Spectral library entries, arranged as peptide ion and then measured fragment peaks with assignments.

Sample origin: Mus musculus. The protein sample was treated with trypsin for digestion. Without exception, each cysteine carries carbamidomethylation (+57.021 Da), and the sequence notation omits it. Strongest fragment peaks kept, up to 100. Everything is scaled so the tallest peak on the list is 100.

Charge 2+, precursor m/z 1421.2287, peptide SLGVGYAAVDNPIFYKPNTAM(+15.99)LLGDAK
129.102 27 y1-H2O
136.076 15 imm(Y)
138.055 10
173.128 13 a2
201.123 14 b2
218.150 41 y2
258.145 35 b3
292.129 14 internal GYA
325.186 7 internal NPI
329.218 13
333.176 11 y3
358.213 11 internal PIF
363.166 21 internal GYAA
376.190 9
379.199 15
390.198 43 y4
396.225 25 b5-H2O
462.230 17
475.258 8
503.282 32 y5
514.267 11
516.279 7
519.255 14
521.274 7 internal PIFY
542.258 8
549.295 13
559.289 24 b6-H2O
561.305 9
577.280 12
603.314 9
613.304 12
616.368 19 y6
620.330 13
630.321 34 b7-H2O
648.334 15 b7
649.357 13
674.356 7
683.346 8
691.379 9 a8
699.398 12
701.356 31 b8-H2O
719.374 24 b8
733.350 7
757.382 9
763.408 13 y7
770.446 7
800.427 15 b9-H2O
818.439 13 b9
828.438 7
834.439 8 y8
847.407 8
865.445 7
929.449 11
933.471 18 b10
955.497 14
1012.493 8
1019.505 7
1029.490 8 b11-H2O
1030.511 13
1032.544 8
1047.509 14 b11
1057.533 9
1064.576 7
1082.583 88 y11-CH4SO
1098.075 9
1128.574 10 y11-H2O
1133.567 8
1146.583 100 y11
1210.672 20 y12-CH4SO
1211.142 7
1211.653 19
1215.102 6
1239.617 7
1243.639 17
1257.665 9
1274.677 26 y12
1289.176 8
1289.655 11
1321.672 12
1373.737 17 y13-CH4SO
1380.703 7
1381.221 11
1389.229 23 precursor-CH4SO^2+
1389.729 88
1412.759 9
1437.739 17 y13
1520.810 20 y14-CH4SO
1584.813 21 y14
1585.829 22 y14 iso1
1697.889 7 y15
1730.947 22 y16-CH4SO
1777.954 7
1794.943 22 y16
1795.914 27
1844.967 7
1845.995 10
1909.978 15
1960.035 7
1961.014 15
2024.007 9 y18
Probability: 0.99

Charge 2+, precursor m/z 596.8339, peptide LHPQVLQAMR
101.071 3 imm(Q)
102.055 1
110.072 15 imm(H)
112.086 1 imm(R-NH3)
115.086 2
120.081 4
129.064 2
129.102 9
129.113 1 imm(R)
130.085 2
132.080 2
136.076 12
147.113 4
158.091 1 y1-NH3
166.061 22
171.111 1
171.148 3
173.128 6
175.119 9 y1
177.102 8
178.134 5
183.111 1
187.107 3
189.101 1
193.095 2
197.129 3
198.122 2 internal PQ-CO
199.144 3
199.179 1
201.122 4
207.159 1
214.153 2 internal LQ-CO
217.096 1
223.155 15 a2
226.118 7 internal PQ
228.132 1 internal QV
234.124 20
235.119 1 internal HP
240.132 2
242.148 1 internal LQ
251.150 50 b2
258.143 2
262.118 6
270.180 4
272.171 9
325.188 4 internal PQV
377.195 1 y3
383.264 1
411.249 1
438.270 1 internal PQVL
463.251 3 y8-NH3^2+
471.763 12 y8^2+
490.265 2
505.253 2 y4
517.263 3
518.747 1
522.218 1
522.773 1
523.222 2
531.288 5
538.796 3
539.304 2
540.291 5 y9^2+
558.266 1
566.326 2 internal PQVLQ
566.782 10
578.300 1
579.283 2
580.310 2
587.292 2
587.792 4
604.292 3
618.342 5 y5
626.357 2
637.363 2 internal PQVLQA
697.392 1
703.358 3
712.331 3
717.408 9 y6
740.411 2
741.413 2
768.402 1
783.364 1
814.395 2
828.436 1 y7-NH3
831.418 2
842.460 1
845.463 6 y7
892.446 2
920.449 3
923.576 1
925.493 3 y8-NH3
930.456 2
942.518 100 y8
960.480 1
987.505 1
988.503 1
1041.472 2
1128.504 3
1154.641 7
Probability: 0.99

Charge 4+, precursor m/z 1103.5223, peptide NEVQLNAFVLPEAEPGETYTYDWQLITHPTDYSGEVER
102.055 5 imm(E)
110.072 11 imm(H)
120.081 18 imm(F)
136.076 6 imm(Y)
138.055 7
155.081 12 internal PG
159.091 6 imm(W)
175.119 13 y1
183.149 4 internal LP-CO
199.108 18 internal PT
201.087 6 internal EA
204.087 10
211.143 5 internal LP
216.098 8 a2
226.082 4 b2-H2O
227.102 53 internal PE
228.134 8 internal VQ
244.093 26 b2
284.124 24 internal EPG
298.140 55 internal PEA
333.155 5 internal NAF
339.167 5 internal EVQ-H2O
340.189 6 internal LPE
343.161 25 b3
356.191 6 internal QLN
357.176 6 internal EVQ
357.249 5
367.161 9
385.168 11 internal PGET
399.187 16
403.229 6 y3
411.223 7 internal LPEA
427.181 67 internal PEAE
432.223 6 internal NAFV
471.218 11 b4
512.273 5
520.240 4
530.220 6
540.266 19
545.309 5
548.232 6 internal PGETY
557.268 4
584.304 13 b5
589.296 4 y5
631.268 5
645.283 6
656.341 7
673.372 5
676.323 6 y6
698.347 6 b6
710.294 5
752.357 19 y13^2+
769.384 25 b7
771.373 5
839.389 22 y7
882.403 6
899.425 19 b8-NH3
916.451 17 b8
927.370 14
947.112 6
947.433 12
953.102 24 y24^3+
953.438 55 y24^3+ iso1
965.967 12 y16^2+
981.468 6
998.495 19 b9-NH3
1015.520 24 b9
1023.478 9 y17^2+
1089.495 5
1094.552 4
1095.160 5 y28^3+
1095.499 20 y28^3+ iso1
1111.578 11 b10-NH3
1128.605 18 b10
1133.190 8
1152.517 75 y10
1155.544 19 y19^2+
1237.076 11 y20^2+
1237.573 19 y20^2+ iso1
1287.598 12 y21^2+
1289.576 20 y11
1352.618 6
1354.579 5
1380.637 7 y23^2+
1381.121 11
1390.626 24 y12
1420.152 5 y24-H2O^2+
1420.647 10 y24-NH3^2+
1429.153 51 y24^2+
1429.651 100 y24^2+ iso1
1467.663 5
1485.166 5 y25-NH3^2+
1494.172 5
1503.708 11 y13
1529.694 5
1616.782 5 y14
1642.233 5 y28^2+
1642.737 16 y28^2+ iso1
1705.791 5
1930.933 4 y16
Probability: 0.99

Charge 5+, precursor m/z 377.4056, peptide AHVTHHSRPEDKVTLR
101.071 6
110.072 64 imm(H)
119.049 5
120.081 10
129.102 55
130.086 14
136.040 20
136.076 83
136.087 6
143.081 20
143.117 7
147.044 10
147.113 27
154.050 53
166.061 10
171.113 12
173.128 7
175.119 30 y1
181.094 11
181.110 5 a2
187.143 5
192.076 13
199.107 7
200.038 14
209.104 34 b2
209.138 6
213.086 12
215.138 6
218.048 8
218.149 6
224.126 8
235.075 27
237.133 6
245.127 6
257.168 7
258.145 10
259.644 9
275.170 11
275.207 6
288.202 20 y2
307.143 10
307.833 8
308.169 12 b3
333.667 5
335.187 12
335.438 6
345.183 19
349.688 10
359.792 5
360.179 10
361.662 6
363.197 24 y15^5+
363.397 17 y15^5+ iso1
366.175 8
367.446 15
367.694 6
368.692 11
371.240 6 y3-H2O
373.185 15
375.181 10
389.250 66 y3
400.698 10
400.893 8 y10^3+
419.480 8
419.731 5
422.239 5
423.710 10
425.710 10
436.217 6
440.579 10
442.218 11
446.581 29 y11^3+
450.229 7
453.745 12
453.995 7
459.226 10
460.274 6
461.285 11
462.283 12
465.902 8 b12^3+
475.241 6 internal HVTH
485.216 6
488.319 9 y4
492.269 10 y12^3+
519.292 100
524.282 7
525.949 7 y13^3+
543.287 6
555.259 14
572.315 13
573.313 16
589.334 6
590.342 16
594.298 6
600.836 10 y10^2+
650.393 6
656.307 23
669.367 8 y11^2+
713.360 7
820.391 6
Probability: 0.99